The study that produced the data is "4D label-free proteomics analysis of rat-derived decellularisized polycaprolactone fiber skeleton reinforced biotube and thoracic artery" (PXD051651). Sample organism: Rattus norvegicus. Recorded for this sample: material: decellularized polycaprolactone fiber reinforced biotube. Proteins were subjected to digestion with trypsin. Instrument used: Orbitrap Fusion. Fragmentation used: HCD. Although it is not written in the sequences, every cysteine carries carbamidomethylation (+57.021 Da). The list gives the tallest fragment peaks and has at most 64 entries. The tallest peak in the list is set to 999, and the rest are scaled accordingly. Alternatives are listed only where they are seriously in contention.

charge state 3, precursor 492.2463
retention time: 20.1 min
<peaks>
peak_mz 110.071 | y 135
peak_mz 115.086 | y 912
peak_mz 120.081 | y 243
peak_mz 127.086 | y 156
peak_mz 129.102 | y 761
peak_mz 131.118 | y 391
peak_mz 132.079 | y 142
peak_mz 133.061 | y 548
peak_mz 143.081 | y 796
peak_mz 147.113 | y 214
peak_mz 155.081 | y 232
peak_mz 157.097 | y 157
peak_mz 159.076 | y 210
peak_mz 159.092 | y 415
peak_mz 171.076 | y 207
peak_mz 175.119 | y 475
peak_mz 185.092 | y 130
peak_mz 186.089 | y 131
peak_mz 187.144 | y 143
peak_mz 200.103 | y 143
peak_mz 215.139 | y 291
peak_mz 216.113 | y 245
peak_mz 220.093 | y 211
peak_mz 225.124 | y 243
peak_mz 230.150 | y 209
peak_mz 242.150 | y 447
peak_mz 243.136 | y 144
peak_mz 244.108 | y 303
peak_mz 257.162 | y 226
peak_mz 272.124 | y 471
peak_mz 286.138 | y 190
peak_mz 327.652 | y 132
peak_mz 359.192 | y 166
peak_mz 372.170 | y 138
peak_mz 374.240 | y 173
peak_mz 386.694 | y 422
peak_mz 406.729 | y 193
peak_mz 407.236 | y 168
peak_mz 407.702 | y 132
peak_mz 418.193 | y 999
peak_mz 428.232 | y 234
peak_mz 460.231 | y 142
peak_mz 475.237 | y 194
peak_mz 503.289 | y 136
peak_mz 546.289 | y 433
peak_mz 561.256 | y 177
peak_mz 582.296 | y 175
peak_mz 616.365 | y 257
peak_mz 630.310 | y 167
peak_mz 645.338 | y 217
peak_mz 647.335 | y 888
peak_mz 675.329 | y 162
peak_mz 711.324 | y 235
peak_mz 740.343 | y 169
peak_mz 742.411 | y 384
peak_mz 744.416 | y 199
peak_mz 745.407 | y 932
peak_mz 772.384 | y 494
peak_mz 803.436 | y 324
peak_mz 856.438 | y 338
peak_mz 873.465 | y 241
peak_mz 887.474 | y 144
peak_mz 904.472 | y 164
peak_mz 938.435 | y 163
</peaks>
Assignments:
mz,ion
115.09,a2
133.06,y1
143.08,b2
159.09,imm W
200.10,b3
220.09,y2
286.14,int. PTS
359.19,int. TGVT
418.19,y4
546.29,y5
630.31,y6-NH3
647.34,y6
711.32,b8-H2O
904.47,y9
Peptide: AAGWGQTGVTKPTSN
Certainty: very high, 99%
PTMs: none
Elemental formula: C63H99N19O22
Calculated mass: 1473.7212 Da
Explained intensity: 33%
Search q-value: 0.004
Protein: Mast cell protease 1 (Mcpt1, P09650)
Position in protein: 145-159
Neutral mass: 1473.717 Da
Termini: one end was not made by the enzyme